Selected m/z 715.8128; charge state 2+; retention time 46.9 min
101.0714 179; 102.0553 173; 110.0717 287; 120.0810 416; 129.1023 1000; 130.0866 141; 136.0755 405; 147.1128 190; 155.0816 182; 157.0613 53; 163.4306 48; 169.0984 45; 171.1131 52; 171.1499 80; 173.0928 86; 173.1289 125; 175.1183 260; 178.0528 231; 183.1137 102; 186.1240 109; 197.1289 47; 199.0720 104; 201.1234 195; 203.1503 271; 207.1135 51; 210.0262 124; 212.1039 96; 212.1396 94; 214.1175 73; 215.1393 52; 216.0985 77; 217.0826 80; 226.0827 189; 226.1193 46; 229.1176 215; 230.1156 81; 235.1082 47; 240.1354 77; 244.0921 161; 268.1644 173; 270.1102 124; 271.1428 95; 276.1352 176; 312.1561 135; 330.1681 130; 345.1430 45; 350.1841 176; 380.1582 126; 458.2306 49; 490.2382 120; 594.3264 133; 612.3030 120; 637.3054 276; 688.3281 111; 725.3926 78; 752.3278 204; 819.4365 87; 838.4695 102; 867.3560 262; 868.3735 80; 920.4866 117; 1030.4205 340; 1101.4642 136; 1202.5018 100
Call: LDTAYDDFGNSGR
Confidence: 99%
Next best: -
Mods: none
Error: +0.0 ppm
Bond coverage: 8 of 12
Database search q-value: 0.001
Observed mass: 1429.611 Da
Assignments:
101.0714 179 [n/a]; 102.0553 173 [n/a]; 110.0717 287 [n/a]; 120.0810 416 [F immonium]; 129.1023 1000 [n/a]; 130.0866 141 [n/a]; 136.0755 405 [Y immonium]; 147.1128 190 [n/a]; 155.0816 182 [n/a]; 157.0613 53 [n/a]; 163.4306 48 [n/a]; 169.0984 45 [n/a]; 171.1131 52 [n/a]; 171.1499 80 [n/a]; 173.0928 86 [n/a]; 173.1289 125 [n/a]; 175.1183 260 [y1]; 178.0528 231 [n/a]; 183.1137 102 [n/a]; 186.1240 109 [n/a]; 197.1289 47 [n/a]; 199.0720 104 [n/a]; 201.1234 195 [a2]; 203.1503 271 [n/a]; 207.1135 51 [n/a]; 210.0262 124 [n/a]; 212.1039 96 [n/a]; 212.1396 94 [n/a]; 214.1175 73 [n/a]; 215.1393 52 [n/a]; 216.0985 77 [n/a]; 217.0826 80 [n/a]; 226.0827 189 [n/a]; 226.1193 46 [n/a]; 229.1176 215 [b2]; 230.1156 81 [n/a]; 235.1082 47 [n/a]; 240.1354 77 [n/a]; 244.0921 161 [n/a]; 268.1644 173 [n/a]; 270.1102 124 [n/a]; 271.1428 95 [n/a]; 276.1352 176 [n/a]; 312.1561 135 [b3-H2O]; 330.1681 130 [b3]; 345.1430 45 [n/a]; 350.1841 176 [n/a]; 380.1582 126 [n/a]; 458.2306 49 [n/a]; 490.2382 120 [y5]; 594.3264 133 [n/a]; 612.3030 120 [n/a]; 637.3054 276 [y6]; 688.3281 111 [n/a]; 725.3926 78 [n/a]; 752.3278 204 [y7]; 819.4365 87 [n/a]; 838.4695 102 [n/a]; 867.3560 262 [y8]; 868.3735 80 [n/a]; 920.4866 117 [n/a]; 1030.4205 340 [y9]; 1101.4642 136 [y10]; 1202.5018 100 [y11]

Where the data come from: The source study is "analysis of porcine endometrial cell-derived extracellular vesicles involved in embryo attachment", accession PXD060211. The sample was prepared from Sus scrofa domesticus. Sample details: strain: primary endometrial cells; material: extracellular vesicles from cell culture medium; medium: DMEM without fetal bovine serum. Proteins were proteolysed with trypsin. The data come from Q Exactive.